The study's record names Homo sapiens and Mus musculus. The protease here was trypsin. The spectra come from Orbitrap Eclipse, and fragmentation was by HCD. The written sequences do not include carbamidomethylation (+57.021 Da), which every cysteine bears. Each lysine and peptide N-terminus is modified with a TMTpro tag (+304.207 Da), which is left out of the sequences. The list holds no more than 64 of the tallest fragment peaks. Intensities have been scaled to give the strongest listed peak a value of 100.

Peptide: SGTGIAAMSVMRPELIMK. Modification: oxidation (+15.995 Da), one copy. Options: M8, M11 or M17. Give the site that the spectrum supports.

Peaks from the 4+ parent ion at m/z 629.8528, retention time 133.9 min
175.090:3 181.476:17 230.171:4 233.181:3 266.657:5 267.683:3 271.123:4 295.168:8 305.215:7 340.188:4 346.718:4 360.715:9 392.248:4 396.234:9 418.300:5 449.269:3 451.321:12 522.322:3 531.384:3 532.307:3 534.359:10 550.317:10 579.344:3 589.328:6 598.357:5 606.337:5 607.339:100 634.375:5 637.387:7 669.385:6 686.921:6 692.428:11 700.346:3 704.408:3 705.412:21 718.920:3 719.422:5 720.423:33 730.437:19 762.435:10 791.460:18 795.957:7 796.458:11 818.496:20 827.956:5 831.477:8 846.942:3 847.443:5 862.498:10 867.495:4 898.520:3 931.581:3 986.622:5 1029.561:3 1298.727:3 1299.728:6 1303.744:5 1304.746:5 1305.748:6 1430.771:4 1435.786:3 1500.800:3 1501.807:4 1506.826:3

A modification at M17 accounts for y2 at 598.357 and b14^2 at 846.942, whereas one at M11 does not. The assignment to M17 agrees with y2 at 598.357, y8^2 at 669.385 and y10^2 at 762.435, while the assignment to M8 does not. The site turns out to be M17: SGTGIAAMSVMRPELIM[+15.9949]K.

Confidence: high, 99%
Fragment matches: y1 = 451.321; y2 = 598.357; y8^2 = 669.385; y9^2 = 718.920; y10^2 = 762.435; y11^2 = 827.956; b1 = 392.248; b2 = 449.269; b3 = 550.317; b4 = 607.339; b5 = 720.423; b6 = 791.460; b7 = 862.498; b14^2 = 846.942; y2-64 = 534.359; y6-64 = 986.622; y8-64^2 = 637.387; y9-64^2 = 686.921; y10-17 = 1506.826; y10-64^2 = 730.437; y11-64^2 = 795.957; b3-18 = 532.307; b4-18 = 589.328; a3 = 522.322; a4 = 579.344; a5 = 692.428; internal PEL = 340.188; whole tag = 305.215; y9^2 13C = 719.422; y11-64^2 13C = 796.458; b14^2 13C = 847.443